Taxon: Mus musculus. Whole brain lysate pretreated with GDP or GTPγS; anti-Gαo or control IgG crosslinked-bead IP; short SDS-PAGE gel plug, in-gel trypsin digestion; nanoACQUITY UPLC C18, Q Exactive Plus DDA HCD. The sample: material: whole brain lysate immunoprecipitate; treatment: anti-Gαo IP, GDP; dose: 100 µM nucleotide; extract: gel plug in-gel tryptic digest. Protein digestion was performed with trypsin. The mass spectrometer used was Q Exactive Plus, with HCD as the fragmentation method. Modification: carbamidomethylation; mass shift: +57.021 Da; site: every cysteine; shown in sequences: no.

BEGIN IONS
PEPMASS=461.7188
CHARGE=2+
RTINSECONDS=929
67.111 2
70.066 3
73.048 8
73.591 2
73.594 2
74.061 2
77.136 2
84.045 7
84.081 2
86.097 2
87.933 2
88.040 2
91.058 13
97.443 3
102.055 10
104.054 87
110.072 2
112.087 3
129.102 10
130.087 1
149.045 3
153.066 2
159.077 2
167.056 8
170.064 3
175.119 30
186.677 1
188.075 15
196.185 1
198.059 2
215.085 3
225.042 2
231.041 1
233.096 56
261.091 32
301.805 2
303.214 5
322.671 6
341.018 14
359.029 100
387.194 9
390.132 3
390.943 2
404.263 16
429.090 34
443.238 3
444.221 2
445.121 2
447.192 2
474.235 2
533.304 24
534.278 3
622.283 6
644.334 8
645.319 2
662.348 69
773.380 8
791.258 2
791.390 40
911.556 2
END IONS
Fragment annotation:
mz,ion
175.119,y(1)
303.214,y(2)
404.263,y(3)
533.304,y(4)
662.348,y(5)
791.390,y(6)
261.091,b(2)
390.132,b(3)
644.334,y(5)-H2O
645.319,y(5)-NH3
322.671,y(5)-H2O++
773.380,y(6)-H2O
387.194,y(6)-H2O++
233.096,a(2)
74.061,immonium T
84.045,immonium E-H2O
84.081,immonium K-NH3
102.055,immonium E
104.054,immonium M
112.087,immonium R-NH3
Leading candidate: MEEETKR
Match probability: 99%
Could also be: none in contention
Modified residues: none; Molecular formula: C36H63N11O15S; Mass error: +0.5 ppm; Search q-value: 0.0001; Taxon: Mus musculus; Precursor neutral mass: 921.423 Da